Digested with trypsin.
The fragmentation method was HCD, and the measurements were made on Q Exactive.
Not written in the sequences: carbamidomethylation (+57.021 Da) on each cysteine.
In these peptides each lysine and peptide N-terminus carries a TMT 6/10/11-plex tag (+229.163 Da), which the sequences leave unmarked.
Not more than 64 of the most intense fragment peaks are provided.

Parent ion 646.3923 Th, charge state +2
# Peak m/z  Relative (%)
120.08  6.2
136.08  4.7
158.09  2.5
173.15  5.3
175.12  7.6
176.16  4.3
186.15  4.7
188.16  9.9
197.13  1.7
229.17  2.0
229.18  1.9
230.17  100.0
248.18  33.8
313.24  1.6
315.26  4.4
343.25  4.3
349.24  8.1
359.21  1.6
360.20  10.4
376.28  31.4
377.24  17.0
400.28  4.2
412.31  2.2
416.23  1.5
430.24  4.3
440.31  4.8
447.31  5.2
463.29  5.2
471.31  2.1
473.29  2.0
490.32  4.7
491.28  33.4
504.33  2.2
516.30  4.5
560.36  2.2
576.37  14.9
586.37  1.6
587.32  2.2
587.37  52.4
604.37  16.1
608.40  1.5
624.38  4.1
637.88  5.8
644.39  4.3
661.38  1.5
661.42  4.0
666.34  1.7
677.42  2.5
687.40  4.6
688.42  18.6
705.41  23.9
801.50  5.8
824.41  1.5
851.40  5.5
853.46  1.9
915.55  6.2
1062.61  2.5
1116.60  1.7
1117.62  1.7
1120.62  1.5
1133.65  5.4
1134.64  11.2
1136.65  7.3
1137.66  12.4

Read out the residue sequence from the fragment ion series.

Since the precursor at m/z 646.3923 has charge 2+, its neutral mass is 1290.770 Da.

From the C-terminus, the y series, with water plus one proton (19.018) as its origin:
y1 376.28: +357.26 = K(+229.16)
y2 490.32: +114.04 = N
y3 587.37: +97.05 = P
y4 688.42: +101.05 = T
y5 801.50: +113.08 = L/I
y6 915.55: +114.05 = N
From the last y ion to the whole peptide (MH+): 376.23 = F with the terminal +229.16

b series from the N-terminal end, starting value H+ (1.007):
b1 377.24: +376.23 = F with the terminal +229.16
b2 491.28: +114.04 = N
b3 604.37: +113.09 = L/I
b4 705.41: +101.04 = T
Subtracting water and the last b ion from MH+: 568.36 = a gap, not read here

It matches FNITPNK, which is 1290.770 Da by calculation. These steps cannot tell L from I.

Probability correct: 0.99
Assigned peaks:
- 120.08: immonium F
- 230.17: tag ion
- 349.24: a1
- 376.28: y1
- 377.24: b1
- 463.29: a2
- 473.29: y2-17
- 490.32: y2
- 491.28: b2
- 576.37: a3
- 587.37: y3
- 604.37: b3
- 637.88: p-17^2
- 677.42: a4
- 687.40: b4-18
- 688.42: y4
- 705.41: b4
- 801.50: y5
- 915.55: y6